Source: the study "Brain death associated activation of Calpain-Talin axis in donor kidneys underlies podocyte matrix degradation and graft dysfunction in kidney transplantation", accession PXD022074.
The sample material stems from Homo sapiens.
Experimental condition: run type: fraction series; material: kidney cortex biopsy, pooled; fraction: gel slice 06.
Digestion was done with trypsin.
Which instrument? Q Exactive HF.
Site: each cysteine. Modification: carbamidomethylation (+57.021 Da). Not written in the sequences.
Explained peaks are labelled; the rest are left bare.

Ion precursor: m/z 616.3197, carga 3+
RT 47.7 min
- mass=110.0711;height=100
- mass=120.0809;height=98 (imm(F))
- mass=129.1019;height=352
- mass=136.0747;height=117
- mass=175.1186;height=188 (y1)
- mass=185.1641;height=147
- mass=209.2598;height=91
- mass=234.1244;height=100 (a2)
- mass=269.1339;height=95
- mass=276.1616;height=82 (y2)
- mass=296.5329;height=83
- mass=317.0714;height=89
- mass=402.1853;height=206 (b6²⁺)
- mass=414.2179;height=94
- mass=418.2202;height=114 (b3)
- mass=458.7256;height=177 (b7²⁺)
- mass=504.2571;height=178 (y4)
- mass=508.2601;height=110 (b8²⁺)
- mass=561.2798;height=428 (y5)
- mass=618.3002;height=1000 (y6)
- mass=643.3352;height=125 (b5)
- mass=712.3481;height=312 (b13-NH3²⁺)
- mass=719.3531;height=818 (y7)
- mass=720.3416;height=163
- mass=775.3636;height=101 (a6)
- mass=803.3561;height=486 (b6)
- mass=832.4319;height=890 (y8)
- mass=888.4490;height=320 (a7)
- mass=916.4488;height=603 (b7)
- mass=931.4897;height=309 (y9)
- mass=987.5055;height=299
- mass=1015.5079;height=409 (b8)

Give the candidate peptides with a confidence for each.
NFRPQCIVLTGGPMTR
Conf.: firm

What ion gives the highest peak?
The ion y6 accounts for m/z 618.3002: the last 6 residues (GGPMTR), charge 1+.

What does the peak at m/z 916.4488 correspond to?
The signal at m/z 916.4488 corresponds to b7, namely the first 7 residues (NFRPQCI), charge 1+.

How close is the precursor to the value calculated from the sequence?
By calculation the m/z is 616.3187, which means an error of +1.7 ppm.